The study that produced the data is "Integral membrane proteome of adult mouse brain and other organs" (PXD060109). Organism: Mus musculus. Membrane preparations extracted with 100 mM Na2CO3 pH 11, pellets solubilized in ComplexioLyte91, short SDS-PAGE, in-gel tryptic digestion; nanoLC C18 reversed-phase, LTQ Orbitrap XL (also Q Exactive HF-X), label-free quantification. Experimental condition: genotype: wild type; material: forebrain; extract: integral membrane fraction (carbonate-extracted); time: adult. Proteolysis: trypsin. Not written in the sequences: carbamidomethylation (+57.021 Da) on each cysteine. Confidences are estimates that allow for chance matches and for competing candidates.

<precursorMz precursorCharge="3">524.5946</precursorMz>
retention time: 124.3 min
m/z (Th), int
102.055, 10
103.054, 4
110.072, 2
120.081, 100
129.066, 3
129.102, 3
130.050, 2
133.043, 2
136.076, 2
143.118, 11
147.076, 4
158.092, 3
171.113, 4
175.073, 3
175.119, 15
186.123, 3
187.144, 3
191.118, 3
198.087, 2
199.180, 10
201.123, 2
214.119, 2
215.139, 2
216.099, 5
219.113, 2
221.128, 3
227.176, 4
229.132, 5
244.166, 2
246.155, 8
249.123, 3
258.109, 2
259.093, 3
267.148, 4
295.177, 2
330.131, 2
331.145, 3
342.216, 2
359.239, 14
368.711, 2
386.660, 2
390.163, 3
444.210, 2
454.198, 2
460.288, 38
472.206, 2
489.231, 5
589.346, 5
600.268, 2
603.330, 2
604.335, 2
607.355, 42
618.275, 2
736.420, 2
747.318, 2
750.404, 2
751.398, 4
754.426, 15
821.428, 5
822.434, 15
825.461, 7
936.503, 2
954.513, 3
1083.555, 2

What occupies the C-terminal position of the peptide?
It is arginine (R).

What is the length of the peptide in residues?
14 amino acid residues.

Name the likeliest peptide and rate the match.
SSTNVEEAFFTLAR
Chance of being right: 0.99
Close rivals: none close

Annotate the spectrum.
175.119,y1
246.155,y2
359.239,y3
460.288,y4
607.355,y5
754.426,y6
825.461,y7
954.513,y8
1083.555,y9
175.073,b2
390.163,b4
489.231,b5
618.275,b6
747.318,b7
158.092,y1-NH3
229.132,y2-NH3
342.216,y3-NH3
589.346,y5-H2O
295.177,y5-H2O++
736.420,y6-H2O
368.711,y6-H2O++
936.503,y8-H2O
258.109,b3-H2O
472.206,b5-NH3
600.268,b6-H2O
147.076,a2
186.123,int. NV-CO
187.144,int. TL-CO
191.118,int. AF-CO
198.087,int. TN-H2O
214.119,int. NV
215.139,int. TL
216.099,int. TN
219.113,int. AF
221.128,int. FT-CO
249.123,int. FT
259.093,int. EE
330.131,int. EEA
444.210,int. TNVE
102.055,Imm-E
120.081,Imm-F